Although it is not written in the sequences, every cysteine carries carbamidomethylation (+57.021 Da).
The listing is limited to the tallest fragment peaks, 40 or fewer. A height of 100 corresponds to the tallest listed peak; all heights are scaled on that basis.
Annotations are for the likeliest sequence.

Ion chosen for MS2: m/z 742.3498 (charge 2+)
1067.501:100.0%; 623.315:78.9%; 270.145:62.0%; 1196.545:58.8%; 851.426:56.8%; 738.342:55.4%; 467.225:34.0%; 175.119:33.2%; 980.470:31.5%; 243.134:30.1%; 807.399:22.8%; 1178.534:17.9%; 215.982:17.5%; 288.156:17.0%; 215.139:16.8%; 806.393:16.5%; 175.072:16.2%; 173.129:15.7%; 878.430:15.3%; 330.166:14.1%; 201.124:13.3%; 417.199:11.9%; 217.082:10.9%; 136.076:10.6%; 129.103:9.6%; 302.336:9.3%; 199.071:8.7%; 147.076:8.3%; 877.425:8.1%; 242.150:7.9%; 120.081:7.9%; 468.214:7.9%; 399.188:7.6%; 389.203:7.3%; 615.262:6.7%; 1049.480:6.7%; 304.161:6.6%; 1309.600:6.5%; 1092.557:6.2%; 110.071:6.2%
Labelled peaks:
y1 +R	175.119
y2 +E	304.161
y3 +Y	467.225
y5 +GV	623.315
y6 +D	738.342
y7 +L	851.426
y8 +E	980.470
y9 +S	1067.501
y10 +E	1196.545
b2 +SS	175.072
b3 +I	288.156
b4 +E	417.199
y10-H2O	1178.534
b3-H2O	270.145
b4-H2O	399.188
b6-H2O	615.262
a2	147.076
a4	389.203
int. SI-CO	173.129
int. ES-H2O	199.071
int. SI	201.124
int. IE-CO	215.139
int. ES	217.082
int. IE	243.134
int. SIE	330.166
immonium Y	136.076
ID: SSIESELDGVYER (99%)
Monoisotopic mass: 1482.6838 Da; Precursor mass error: +0.8 ppm; Share of listed intensity explained: 83%; Backbone bonds with an ion: 10 of 12; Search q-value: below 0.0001; Residues the ladder does not order: G9-V10

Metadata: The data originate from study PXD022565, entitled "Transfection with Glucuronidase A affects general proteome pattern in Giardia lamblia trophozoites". Species: Giardia duodenalis assemblage B. The sample: strain: WBC6; material: trophozoites; genotype: wild type (untransfected); medium: modified TYI-S-33. Digestion: trypsin. Fragmentation: HCD; instrument: Q Exactive HF.